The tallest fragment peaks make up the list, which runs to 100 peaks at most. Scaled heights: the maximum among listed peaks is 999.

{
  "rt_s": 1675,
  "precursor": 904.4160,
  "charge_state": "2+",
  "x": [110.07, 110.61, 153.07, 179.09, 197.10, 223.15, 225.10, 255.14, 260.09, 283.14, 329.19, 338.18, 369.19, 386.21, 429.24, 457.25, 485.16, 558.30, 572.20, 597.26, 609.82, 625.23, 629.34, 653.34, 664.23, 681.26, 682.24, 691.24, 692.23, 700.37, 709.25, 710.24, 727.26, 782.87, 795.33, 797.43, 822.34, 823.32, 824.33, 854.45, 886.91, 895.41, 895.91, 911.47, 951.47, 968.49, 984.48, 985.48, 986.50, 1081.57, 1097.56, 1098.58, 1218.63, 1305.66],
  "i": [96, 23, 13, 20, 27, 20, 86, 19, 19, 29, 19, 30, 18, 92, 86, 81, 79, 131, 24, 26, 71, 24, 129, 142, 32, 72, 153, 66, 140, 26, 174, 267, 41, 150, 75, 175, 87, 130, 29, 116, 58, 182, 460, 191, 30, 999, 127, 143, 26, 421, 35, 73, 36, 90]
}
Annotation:
* 329.19 = y3
* 386.21 = y4
* 457.25 = y5
* 558.30 = y6
* 629.34 = y7
* 700.37 = y8
* 797.43 = y9
* 854.45 = y10
* 911.47 = y11
* 968.49 = y12
* 1081.57 = y13
* 1218.63 = y14
* 609.82 = y14 2+
* 1305.66 = y15
* 653.34 = y15 2+
* 782.87 = y18 2+
* 727.26 = b7
* 255.14 = y2-NH3
* 369.19 = y4-NH3
* 951.47 = y12-NH3
* 485.16 = b5-H2O
* 572.20 = b6-H2O
* 709.25 = b7-H2O
* 710.24 = b7-NH3
* 822.34 = b8-H2O
* 823.32 = b8-NH3
* 895.41 = parent-H2O 2+
* 895.91 = parent-NH3 2+
* 197.10 = SH-CO internal
* 225.10 = SH internal
* 260.09 = N[Deamidated]SG internal
* 283.14 = GGPA internal
* 338.18 = SHL internal
* 110.07 = imm H
Proposed sequence: QN[Deamidated]SGDSHLGGGPAATAGGPR
Confidence in the match: 70%
Lower-ranked matches: Q[Deamidated]NSGDSHLGGGPAATAGGPR [25%]
Taxon: Homo sapiens
Precursor neutral mass: 1806.817 Da

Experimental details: Material from Homo sapiens was analysed. Digestion enzyme: trypsin. Method used for fragmentation: HCD.